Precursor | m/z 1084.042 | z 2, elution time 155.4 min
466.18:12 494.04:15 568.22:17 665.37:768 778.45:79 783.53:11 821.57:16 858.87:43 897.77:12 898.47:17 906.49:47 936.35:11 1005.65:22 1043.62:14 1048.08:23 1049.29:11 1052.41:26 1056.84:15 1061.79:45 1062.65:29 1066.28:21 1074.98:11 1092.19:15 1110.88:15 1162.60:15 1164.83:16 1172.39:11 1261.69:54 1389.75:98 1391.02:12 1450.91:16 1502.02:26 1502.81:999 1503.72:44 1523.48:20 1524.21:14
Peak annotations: y6 665.37 | y7 +I 778.45 | y8 +Q 906.49 | y9 +V 1005.65 | b6 898.47 | b8 +YT 1162.60 | b9 +V 1261.69 | b10 +Q 1389.75 | b11 +I 1502.81 | b11 isotope 1503.72
Peptide call: [TMT6plex]-NENPVDYTVQIPPSTTY (0.99)
Modified residues: a TMT 6/10/11-plex tag on the N-terminus; Formula: C94[13C]4H148N21[15N]O33; Calculated monoisotopic mass: 2166.0684 Da; Backbone bonds with an ion: 5 of 16; From protein: Interleukin enhancer-binding factor 3 (ILF3, Q12906); Precursor neutral mass: 2166.069 Da

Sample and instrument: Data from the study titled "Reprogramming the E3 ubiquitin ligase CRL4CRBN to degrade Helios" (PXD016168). The sample under study is from Homo sapiens. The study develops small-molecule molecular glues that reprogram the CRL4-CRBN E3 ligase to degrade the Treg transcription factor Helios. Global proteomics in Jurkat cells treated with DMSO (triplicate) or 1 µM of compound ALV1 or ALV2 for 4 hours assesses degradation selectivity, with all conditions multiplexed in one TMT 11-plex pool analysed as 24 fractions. Protease used: trypsin. MS instrument: Orbitrap Fusion Lumos | fragmentation: CID. Fragments were measured at unit resolution, so match them within 0.5 m/z.